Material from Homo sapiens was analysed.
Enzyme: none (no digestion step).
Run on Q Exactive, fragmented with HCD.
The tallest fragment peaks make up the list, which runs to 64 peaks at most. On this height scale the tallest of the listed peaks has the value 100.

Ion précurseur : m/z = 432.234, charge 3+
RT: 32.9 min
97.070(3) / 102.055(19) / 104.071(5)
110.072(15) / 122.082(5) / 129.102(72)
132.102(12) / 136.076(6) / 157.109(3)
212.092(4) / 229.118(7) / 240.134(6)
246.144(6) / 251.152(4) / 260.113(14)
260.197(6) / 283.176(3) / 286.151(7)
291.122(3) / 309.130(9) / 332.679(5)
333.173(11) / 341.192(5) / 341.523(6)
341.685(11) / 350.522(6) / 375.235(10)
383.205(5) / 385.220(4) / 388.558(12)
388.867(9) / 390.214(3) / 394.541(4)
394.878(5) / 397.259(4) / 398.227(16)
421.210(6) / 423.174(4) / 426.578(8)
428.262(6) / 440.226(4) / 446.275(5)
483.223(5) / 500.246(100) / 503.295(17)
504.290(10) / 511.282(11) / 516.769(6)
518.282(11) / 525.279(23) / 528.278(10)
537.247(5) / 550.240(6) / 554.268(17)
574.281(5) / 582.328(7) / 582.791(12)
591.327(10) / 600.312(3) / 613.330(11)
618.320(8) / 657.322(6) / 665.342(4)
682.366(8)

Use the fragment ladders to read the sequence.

The precursor has m/z 432.234 and charge 3+, which gives a neutral mass of 1293.680 Da.

The y ions, taken from the C-terminus, build up from water plus a proton (19.018):
y1 132.102: +113.084 = L/I
y2 246.144: +114.042 = N
y3 383.205: +137.061 = H
y4 440.226: +57.021 = G
y5 554.268: +114.042 = N
y6 682.366: +128.098 = K
What remains between the final y ion and the whole peptide (MH+)? 612.32 = an unread stretch

b ladder, read from the N-terminal end, beginning with a proton (1.007):
b2 286.151: +285.144 = a gap, perhaps E + R, or V + W
b3 385.220: +99.069 = V
b4 500.246: +115.026 = D
b5 613.330: +113.084 = L/I

These singly charged ions give only part of the sequence: {285.144}VDLKNGHNL. Each L may be isoleucine.

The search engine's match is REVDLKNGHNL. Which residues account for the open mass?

RE weighs 285.144, for the gap of 285.144.
Total: 1293.679 Da calculated, 1293.680 Da from the precursor.

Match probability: 0.99
Assigned peaks: y1 at 132.102 | y2 at 246.144 | y3 at 383.205 | y4 at 440.226 | y5 at 554.268 | y6 at 682.366 | y6++ at 341.685 | y7++ at 398.227 | b2 at 286.151 | b3 at 385.220 | b4 at 500.246 | b5 at 613.330 | b9++ at 525.279 | y2-NH3 at 229.118 | y5-NH3 at 537.247 | y6-NH3 at 665.342 | y6-NH3++ at 333.173 | b4-NH3 at 483.223 | b9-NH3++ at 516.769 | int NGH at 309.130 | int NGHN at 423.174 | imm E at 102.055 | imm H at 110.072